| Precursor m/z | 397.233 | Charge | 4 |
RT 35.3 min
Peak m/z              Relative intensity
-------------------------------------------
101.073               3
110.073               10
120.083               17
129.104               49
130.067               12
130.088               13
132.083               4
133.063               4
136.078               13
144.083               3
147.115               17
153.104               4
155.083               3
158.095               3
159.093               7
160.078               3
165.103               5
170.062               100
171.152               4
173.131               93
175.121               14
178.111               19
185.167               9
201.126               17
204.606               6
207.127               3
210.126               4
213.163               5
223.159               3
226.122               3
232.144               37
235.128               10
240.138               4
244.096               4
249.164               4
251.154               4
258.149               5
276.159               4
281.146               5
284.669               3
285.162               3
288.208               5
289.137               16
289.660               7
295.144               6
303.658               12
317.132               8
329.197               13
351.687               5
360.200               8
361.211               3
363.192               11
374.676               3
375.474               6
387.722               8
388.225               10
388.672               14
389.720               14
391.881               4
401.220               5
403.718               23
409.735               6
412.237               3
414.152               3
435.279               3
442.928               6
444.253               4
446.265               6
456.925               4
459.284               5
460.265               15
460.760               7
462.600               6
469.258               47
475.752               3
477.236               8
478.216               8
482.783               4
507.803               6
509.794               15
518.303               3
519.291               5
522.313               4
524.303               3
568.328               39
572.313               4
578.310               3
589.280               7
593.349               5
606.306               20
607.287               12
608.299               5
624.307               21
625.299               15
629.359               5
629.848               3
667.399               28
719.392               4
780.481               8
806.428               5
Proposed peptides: {"SLKDQPHIVVGT[-18.0106]PGR": "good"}
Molecular formula: C70H116N22O20 | Calculated monoisotopic mass: 1584.8736 Da | Source protein: DEAD-box ATP-dependent RNA helicase CshA (cshA, A0AAW9JPV5) | Neutral mass: 1584.903 Da | Order not shown by the fragments: K3-D4, P6-H7
Assignments: 101.073 Q immonium, 110.073 H immonium, 158.095 y(1)-NH3, 165.103 y(3)^2+, 173.131 a(2), 175.121 y(1), 201.126 b(2), 232.144 y(2), 240.138 VGT[-18.0106] internal, 284.669 y(6)^2+, 295.144 GT[-18.0106]PG internal, 329.197 y(3), 375.474 y(14)^4+, 403.718 b(7)^2+, 412.237 y(4), 444.253 b(4), 462.600 y(13)^3+, 469.258 y(5), 507.803 y(10)^2+, 509.794 b(9)^2+, 568.328 y(6), 572.313 b(5), 629.359 b(12)^2+, 667.399 y(7), 780.481 y(8), 806.428 b(7)

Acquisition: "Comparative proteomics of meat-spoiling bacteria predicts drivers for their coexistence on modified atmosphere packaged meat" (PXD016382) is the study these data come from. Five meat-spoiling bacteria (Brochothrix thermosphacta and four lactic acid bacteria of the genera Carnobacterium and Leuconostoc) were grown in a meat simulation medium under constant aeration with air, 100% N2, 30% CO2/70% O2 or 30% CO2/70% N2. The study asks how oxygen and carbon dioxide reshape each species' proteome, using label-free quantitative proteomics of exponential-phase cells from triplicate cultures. The sample: material: bacterial cells; medium: meat simulation medium; time: exponential growth phase. The sample was digested using trypsin. Spectra were recorded on Q Exactive HF-X using HCD fragmentation.